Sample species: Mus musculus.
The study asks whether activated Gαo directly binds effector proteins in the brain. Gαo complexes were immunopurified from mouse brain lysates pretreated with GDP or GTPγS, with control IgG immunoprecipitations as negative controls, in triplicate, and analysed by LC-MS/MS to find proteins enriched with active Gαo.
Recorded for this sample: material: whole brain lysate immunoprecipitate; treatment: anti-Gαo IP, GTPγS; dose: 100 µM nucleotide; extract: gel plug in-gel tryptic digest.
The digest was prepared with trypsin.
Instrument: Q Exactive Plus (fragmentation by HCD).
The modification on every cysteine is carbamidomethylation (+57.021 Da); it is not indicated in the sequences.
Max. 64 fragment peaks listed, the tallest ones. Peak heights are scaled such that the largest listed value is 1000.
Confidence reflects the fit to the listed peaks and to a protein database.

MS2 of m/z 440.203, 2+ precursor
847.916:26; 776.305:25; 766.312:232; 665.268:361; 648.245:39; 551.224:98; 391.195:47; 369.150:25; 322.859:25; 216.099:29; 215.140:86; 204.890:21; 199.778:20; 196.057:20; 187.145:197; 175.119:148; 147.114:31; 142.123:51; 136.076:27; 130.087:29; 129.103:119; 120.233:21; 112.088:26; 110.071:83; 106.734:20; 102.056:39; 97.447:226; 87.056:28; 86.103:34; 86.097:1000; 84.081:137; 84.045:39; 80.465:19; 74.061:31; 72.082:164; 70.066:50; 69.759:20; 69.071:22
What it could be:
1. ITNCSER (almost certain)
Elemental formula: C33H58N12O14S; Bond coverage: 5 of 6; From protein: Trafficking protein particle complex subunit 13 (Trappc13, Q3TIR1); Species: Mus musculus
Fragment assignments: 74.061 imm(T); 84.045 imm(E-18); 86.097 imm(L/I); 87.056 imm(N); 102.056 imm(E); 112.088 imm(R-17); 175.119 y1; 187.145 a2; 215.140 b2; 216.099 internal-TN; 391.195 y3; 551.224 y4; 648.245 y5-17; 665.268 y5; 766.312 y6